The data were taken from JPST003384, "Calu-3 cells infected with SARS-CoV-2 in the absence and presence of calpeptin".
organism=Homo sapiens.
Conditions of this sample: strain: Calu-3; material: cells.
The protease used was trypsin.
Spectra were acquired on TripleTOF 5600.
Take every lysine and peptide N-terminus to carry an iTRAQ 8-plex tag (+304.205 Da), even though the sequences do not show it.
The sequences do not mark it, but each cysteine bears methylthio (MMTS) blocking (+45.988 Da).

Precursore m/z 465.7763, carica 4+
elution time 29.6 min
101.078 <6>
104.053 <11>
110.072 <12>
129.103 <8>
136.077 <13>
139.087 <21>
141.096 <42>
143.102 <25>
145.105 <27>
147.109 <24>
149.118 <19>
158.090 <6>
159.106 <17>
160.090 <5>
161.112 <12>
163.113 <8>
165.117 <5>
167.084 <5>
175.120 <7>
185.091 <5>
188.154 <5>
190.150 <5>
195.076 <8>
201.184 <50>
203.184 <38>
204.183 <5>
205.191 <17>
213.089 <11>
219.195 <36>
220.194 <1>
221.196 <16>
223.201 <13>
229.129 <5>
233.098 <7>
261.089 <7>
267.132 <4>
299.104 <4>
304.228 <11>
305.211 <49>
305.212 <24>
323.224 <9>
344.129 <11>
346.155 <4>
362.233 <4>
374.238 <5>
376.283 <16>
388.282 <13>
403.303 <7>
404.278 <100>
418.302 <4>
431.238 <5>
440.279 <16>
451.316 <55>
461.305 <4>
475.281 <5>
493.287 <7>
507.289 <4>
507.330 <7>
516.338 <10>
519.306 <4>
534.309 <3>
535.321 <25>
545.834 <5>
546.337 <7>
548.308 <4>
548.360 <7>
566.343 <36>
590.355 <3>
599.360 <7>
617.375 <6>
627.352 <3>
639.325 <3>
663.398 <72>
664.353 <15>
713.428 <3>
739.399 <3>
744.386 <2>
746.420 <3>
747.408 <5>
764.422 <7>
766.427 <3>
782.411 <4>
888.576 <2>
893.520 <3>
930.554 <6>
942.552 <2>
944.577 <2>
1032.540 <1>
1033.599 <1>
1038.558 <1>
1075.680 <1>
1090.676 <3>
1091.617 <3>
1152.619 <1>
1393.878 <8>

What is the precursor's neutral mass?
1859.076 Da, i.e. (m/z − 1.00728) × 4.

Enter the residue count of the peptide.
A total of 8 residues.

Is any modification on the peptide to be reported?
No modifications to list.

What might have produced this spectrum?
VMETKPDK (0.90)

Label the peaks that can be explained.
- immonium M, 104.053
- whole tag, 305.212
- a1, 376.283
- b1, 404.278
- y1, 451.316
- a2, 507.330
- b2, 535.321
- y4^2+, 548.360
- y2, 566.343
- b5-18^2+, 590.355
- b5^2+, 599.360
- y3, 663.398
- b3, 664.353
- b4-18, 747.408
- precursor^2+, 930.554